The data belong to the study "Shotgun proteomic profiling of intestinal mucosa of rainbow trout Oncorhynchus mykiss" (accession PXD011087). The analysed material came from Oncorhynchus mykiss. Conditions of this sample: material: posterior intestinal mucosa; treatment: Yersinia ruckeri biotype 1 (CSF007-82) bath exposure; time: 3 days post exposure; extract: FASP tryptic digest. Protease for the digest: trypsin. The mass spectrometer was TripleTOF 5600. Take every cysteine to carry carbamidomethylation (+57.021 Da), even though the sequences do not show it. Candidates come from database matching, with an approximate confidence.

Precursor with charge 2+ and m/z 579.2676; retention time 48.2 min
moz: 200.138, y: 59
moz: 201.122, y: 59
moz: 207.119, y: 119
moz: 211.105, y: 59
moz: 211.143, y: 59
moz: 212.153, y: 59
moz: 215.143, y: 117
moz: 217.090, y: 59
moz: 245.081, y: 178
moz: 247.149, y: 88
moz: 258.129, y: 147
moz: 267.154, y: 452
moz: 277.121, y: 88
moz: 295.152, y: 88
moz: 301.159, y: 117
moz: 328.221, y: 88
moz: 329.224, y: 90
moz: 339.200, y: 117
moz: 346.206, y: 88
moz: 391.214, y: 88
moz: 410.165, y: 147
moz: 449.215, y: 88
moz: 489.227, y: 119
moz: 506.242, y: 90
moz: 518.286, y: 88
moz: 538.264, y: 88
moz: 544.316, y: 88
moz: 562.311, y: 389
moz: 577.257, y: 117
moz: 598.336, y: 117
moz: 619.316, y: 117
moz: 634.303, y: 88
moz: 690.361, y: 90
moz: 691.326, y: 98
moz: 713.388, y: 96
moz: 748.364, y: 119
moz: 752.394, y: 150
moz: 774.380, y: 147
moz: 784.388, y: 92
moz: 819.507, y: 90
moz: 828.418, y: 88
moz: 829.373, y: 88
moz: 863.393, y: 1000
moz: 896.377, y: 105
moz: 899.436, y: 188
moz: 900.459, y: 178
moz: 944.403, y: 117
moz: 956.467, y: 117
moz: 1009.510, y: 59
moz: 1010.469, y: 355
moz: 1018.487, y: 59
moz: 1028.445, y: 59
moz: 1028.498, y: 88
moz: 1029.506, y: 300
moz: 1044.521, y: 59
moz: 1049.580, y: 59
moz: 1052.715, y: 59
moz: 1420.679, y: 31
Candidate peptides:
* FFDELCAQK (very strong)
Calculated mass: 1156.5223 Da
Matched intensity: 31%
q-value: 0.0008
Order taken from the database: A7-K9
Identified fragments:
a2	267.154
y3	346.206
b3	410.165
y4	506.242
y5	619.316
y6	748.364
y7	863.393
y8	1010.469